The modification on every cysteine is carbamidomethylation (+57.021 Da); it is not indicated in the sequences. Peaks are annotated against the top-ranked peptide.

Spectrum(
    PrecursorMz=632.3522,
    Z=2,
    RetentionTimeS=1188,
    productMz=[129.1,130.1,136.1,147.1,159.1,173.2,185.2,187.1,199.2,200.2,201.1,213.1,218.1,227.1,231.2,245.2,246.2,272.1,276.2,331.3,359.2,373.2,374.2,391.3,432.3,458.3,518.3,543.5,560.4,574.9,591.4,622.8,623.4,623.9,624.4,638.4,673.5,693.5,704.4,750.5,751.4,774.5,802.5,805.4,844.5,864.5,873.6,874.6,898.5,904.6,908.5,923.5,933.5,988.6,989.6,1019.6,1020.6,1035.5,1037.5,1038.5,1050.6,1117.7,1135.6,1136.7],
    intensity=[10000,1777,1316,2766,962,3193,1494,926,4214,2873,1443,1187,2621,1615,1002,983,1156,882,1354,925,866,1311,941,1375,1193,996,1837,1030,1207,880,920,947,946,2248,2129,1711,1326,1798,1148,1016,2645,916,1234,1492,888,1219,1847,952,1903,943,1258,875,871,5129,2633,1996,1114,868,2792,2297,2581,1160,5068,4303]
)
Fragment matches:
- y1-H2O, 129.1
- y1, 147.1
- y2, 218.1
- b2, 276.2
- y3, 331.3
- b3-H2O, 373.2
- b3, 391.3
- y4, 432.3
- y5, 560.4
- b5, 591.4
- precursor-H2O++, 623.4
- y6, 673.5
- b6, 704.4
- y7, 802.5
- y8, 873.6
- y8 isotope, 874.6
- b8, 933.5
- y9, 988.6
- y9 isotope, 989.6
- b10, 1117.7
- y10, 1135.6
- y10 isotope, 1136.7
Top hit: KFDAEIQTLAK
Probability: 99%
Modified residues: none | Theoretical neutral mass: 1262.6871 Da | Mass error: +2.2 ppm | Explained intensity: 44% | Cleavages seen: 10 of 10 | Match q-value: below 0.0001 | From protein: Formyl transferase domain protein (Nmar_0223, A9A2Z1) | Organism: Nitrosopumilus maritimus | Precursor neutral mass: 1262.690 Da | Stretches of unproven order: none

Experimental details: The sample originates from Nitrosopumilus maritimus SCM1. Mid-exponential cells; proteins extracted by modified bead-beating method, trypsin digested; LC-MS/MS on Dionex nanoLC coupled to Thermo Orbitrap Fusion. Recorded for this sample: strain: SCM1; material: whole cells; medium: trace metal clean medium with 1 mM ammonia. Digested with trypsin. Acquisition was done on Orbitrap Fusion. Fragment masses are of low resolution, good to about 0.5 m/z.